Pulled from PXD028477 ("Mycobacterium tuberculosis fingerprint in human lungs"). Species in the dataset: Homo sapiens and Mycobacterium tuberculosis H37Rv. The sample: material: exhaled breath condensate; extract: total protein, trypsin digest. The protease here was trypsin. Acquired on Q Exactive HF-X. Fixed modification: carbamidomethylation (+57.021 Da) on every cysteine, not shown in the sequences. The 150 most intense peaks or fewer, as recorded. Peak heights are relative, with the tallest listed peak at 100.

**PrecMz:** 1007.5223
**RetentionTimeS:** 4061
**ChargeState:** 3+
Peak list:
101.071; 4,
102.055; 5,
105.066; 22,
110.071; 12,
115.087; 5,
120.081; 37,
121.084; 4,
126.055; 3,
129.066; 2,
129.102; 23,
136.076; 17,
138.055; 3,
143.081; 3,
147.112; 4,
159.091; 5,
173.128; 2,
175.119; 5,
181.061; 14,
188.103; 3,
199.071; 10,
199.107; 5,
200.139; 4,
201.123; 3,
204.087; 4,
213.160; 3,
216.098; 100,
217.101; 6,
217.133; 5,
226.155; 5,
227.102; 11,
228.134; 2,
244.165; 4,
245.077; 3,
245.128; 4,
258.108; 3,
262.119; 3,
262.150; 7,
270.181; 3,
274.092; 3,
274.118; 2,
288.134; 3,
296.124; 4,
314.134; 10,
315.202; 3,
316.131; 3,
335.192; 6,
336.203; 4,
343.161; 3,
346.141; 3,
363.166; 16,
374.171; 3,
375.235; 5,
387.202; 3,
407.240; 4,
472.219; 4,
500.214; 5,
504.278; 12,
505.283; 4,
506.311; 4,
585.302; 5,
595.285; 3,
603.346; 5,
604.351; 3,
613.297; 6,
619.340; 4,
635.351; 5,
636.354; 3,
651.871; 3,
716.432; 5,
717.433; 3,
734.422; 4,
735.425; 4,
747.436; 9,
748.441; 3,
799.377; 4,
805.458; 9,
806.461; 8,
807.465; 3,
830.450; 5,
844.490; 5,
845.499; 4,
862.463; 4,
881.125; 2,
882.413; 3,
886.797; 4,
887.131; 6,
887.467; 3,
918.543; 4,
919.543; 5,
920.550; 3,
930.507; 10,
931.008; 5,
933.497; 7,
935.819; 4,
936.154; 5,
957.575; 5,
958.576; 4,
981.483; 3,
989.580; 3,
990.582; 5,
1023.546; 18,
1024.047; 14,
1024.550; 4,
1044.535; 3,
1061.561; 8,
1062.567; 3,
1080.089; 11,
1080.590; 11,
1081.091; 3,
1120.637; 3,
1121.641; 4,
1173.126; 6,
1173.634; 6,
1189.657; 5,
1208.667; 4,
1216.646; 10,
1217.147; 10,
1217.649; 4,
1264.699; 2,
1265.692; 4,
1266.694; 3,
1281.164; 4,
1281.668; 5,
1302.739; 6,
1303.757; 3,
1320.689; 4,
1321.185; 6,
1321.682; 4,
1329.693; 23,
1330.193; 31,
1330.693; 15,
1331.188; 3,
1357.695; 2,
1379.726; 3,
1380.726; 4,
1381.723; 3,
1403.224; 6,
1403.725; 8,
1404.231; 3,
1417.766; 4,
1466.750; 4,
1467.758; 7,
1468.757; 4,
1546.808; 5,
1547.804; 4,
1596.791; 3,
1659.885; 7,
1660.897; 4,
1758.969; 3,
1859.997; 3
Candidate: SQFPESWLWTVIEDLKQADKNGISTK
Reliability: 0.99
Modified residues: none | Precursor error: +5.3 ppm | Explained intensity: 66% | Bond coverage: 21 of 25 | Protein match: Complement C3 (C3, Q2UVX4) | Taxon: Bos taurus | Neutral mass: 3019.545 Da | Residues whose order the peaks leave open: S1-Q2, N21-I23, S24-T25
Peak assignments:
147.11 y1
335.19 y3
619.34 y6
747.44 y7
862.46 y8
933.50 y9
1061.56 y10
1189.66 y11
1302.74 y12
651.87 y12^2
1417.77 y13
1546.81 y14
1659.89 y15
830.45 y15^2
1758.97 y16
1860.00 y17
930.51 y17^2
1023.55 y18^2
1080.09 y19^2
1173.13 y20^2
1216.65 y21^2
1281.16 y22^2
1329.69 y23^2
886.80 y23^3
1403.22 y24^2
935.82 y24^3
216.10 b2
363.17 b3
1044.54 b17^2
129.10 y1-H2O
1320.69 y23-H2O^2
199.07 b2-NH3
346.14 b3-NH3
188.10 a2
173.13 internal-TV-CO
199.11 internal-PE-CO
201.12 internal-TV
213.16 internal-VI
217.13 internal-FP-CO
227.10 internal-PE
245.08 internal-ED
245.13 internal-FP
274.12 internal-SW
288.13 internal-WT
296.12 internal-PES-H2O
314.13 internal-PES
374.17 internal-FPE
387.20 internal-SWL
500.21 internal-PESW
613.30 internal-PESWL
799.38 internal-PESWLW
101.07 Q immonium
102.06 E immonium
120.08 F immonium
159.09 W immonium
121.08 F immonium M+1
217.10 b2 M+1
748.44 y7 M+1
887.13 y23^3 M+1
887.47 y23^3 M+2
931.01 y17^2 M+1
936.15 y24^3 M+1
1024.05 y18^2 M+1
1024.55 y18^2 M+2
1062.57 y10 M+1
1080.59 y19^2 M+1
1081.09 y19^2 M+2
1173.63 y20^2 M+1
1217.15 y21^2 M+1
1217.65 y21^2 M+2
1281.67 y22^2 M+1
1321.19 y23-H2O^2 M+1
1321.68 y23-H2O^2 M+2
1330.19 y23^2 M+1
1330.69 y23^2 M+2
1331.19 y23^2 M+3
1403.73 y24^2 M+1
1404.23 y24^2 M+2
1547.80 y14 M+1
1660.90 y15 M+1
Probable second peptide in the scan: VVHAVEVALATFNAESNGSYLQLVEISR, 3+, precursor 1006.20. Ions: y1 175.12, y2 262.15, b3 336.20, y3 375.24, b4 407.24, y4 504.28, b5 506.31, y5 603.35, b6 635.35, y6 716.43, b7 734.42, b8 805.46, y7 844.49, b9 918.54, y8 957.58, b10 989.58, y9 1120.64